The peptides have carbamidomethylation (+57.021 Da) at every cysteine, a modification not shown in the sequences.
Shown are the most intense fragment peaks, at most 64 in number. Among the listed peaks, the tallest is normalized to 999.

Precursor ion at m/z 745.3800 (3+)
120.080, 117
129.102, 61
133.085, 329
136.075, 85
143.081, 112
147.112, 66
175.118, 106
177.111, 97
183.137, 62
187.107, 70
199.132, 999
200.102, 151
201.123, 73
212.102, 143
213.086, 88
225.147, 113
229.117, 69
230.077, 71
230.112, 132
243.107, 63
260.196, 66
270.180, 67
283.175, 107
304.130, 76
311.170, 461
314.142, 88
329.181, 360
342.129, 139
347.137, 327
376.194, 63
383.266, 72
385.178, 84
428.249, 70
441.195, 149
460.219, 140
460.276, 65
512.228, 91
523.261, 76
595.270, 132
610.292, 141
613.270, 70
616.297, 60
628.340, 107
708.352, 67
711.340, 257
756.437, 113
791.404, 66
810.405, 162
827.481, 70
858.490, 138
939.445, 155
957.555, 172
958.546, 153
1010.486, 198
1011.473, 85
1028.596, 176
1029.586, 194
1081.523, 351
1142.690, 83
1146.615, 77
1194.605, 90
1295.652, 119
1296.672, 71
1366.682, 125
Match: (+43.01)-VSVVPDEVATIAAEVTSFSNR, probability 99%
Molecular formula: C96H156N26O35; Calculated monoisotopic mass: 2233.1226 Da; Explained intensity: 39%; Cleavages seen: 16 of 20; From protein: FAD synthase (FLAD1, Q8NFF5); Species: Homo sapiens; Measured neutral mass: 2233.118 Da; Order not fixed by the main ion series: P5-V8, S19-N20
Fragment matches: 120.080 -> imm F | 143.081 -> b1 | 175.118 -> y1 | 212.102 -> b2-H2O | 230.112 -> b2 | 311.170 -> b3-H2O | 329.181 -> b3 | 342.129 -> internal PDE | 376.194 -> y3 | 428.249 -> b4 | 441.195 -> internal VPDE | 523.261 -> y4 | 610.292 -> y5 | 711.340 -> y6 | 810.405 -> y7 | 939.445 -> y8 | 1010.486 -> y9 | 1081.523 -> y10 | 1194.605 -> y11 | 1295.652 -> y12 | 1366.682 -> y13

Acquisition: Origin (species): Homo sapiens. The sample: run type: fraction series; strain: HEK293; material: cells; dose: 1 mg peptide; fraction: 01. Digestion protease: trypsin. Fragmentation type: HCD.